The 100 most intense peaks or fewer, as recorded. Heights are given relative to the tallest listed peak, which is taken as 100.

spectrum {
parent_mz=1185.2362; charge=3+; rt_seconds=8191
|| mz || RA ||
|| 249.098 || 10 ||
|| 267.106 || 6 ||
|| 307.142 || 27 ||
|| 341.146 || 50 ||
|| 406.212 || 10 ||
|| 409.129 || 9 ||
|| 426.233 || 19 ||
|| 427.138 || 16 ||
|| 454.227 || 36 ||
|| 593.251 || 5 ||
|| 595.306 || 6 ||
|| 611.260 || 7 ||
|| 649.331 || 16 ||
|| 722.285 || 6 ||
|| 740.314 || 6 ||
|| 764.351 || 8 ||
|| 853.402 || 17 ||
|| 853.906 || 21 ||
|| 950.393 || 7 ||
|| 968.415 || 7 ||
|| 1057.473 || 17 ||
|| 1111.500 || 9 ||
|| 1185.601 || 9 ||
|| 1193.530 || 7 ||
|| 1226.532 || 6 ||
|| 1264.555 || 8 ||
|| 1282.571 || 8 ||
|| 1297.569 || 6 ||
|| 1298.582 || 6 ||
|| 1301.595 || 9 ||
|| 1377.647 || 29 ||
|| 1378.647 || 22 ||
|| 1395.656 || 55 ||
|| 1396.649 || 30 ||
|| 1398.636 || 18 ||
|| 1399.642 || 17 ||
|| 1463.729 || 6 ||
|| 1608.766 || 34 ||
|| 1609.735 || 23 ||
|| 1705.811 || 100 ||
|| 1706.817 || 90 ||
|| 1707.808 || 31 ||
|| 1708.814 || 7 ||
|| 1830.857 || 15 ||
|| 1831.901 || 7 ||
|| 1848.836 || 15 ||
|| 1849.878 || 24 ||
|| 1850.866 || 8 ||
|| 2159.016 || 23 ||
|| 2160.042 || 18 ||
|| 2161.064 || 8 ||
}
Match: (+42.01)-SHC(+57.02)IAEVEKDAIPENLPPLTADFAEDKDVC(+57.02)K 0.90
PTMs: acetylation on the N-terminus, carbamidomethylation on C3 and carbamidomethylation on C30
Precursor error: +3.2 ppm
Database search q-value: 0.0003
From protein: Albumin (ALB, P02769)
Residues: 310-340
Taxon: Bos taurus
Neutral mass: 3552.687 Da
Stretches of unproven order: S1-H2, I4-A5, V7-E8, K9-A11, P13-L16, P18-L19, F23-E25, K27-D28, C30-K31
Annotation: 1705.811: y15; 1706.817: y15 M+1; 1395.656: b12; 341.146: internal PEN; 454.227: internal IPEN; 1608.766: y14; 1707.808: y15 M+2; 1396.649: b12 M+1; 1377.647: b12-H2O; 307.142: y2; 2159.016: y19; 1378.647: b12-H2O M+1; 853.906: y15++ M+1; 1398.636: y12; 1399.642: y12 M+1; 853.402: y15++; 427.138: b3; 649.331: y5; 1830.857: b16-H2O; 249.098: b2-H2O; 406.212: y3; 409.129: b3-H2O; 1111.500: y9; 1264.555: b11-H2O; 1282.571: b11; 764.351: y6; 611.260: b5; 1193.530: b10-H2O; 1708.814: y15 M+3; 950.393: b8-H2O; 968.415: b8; 1463.729: y26-NH3++; 1298.582: y11 M+1; 1297.569: y11; 1226.532: y10; 595.306: internal PPLTAD; 740.314: b6; 267.106: b2; 722.285: b6-H2O; 593.251: b5-H2O

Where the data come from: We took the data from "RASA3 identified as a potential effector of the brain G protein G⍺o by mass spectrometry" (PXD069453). The sample comes from Mus musculus. Recorded for this sample: material: whole brain lysate immunoprecipitate; treatment: anti-Gαo IP, GDP; dose: 100 µM nucleotide; extract: gel plug in-gel tryptic digest. For digestion, trypsin was used. Data were collected on Q Exactive Plus.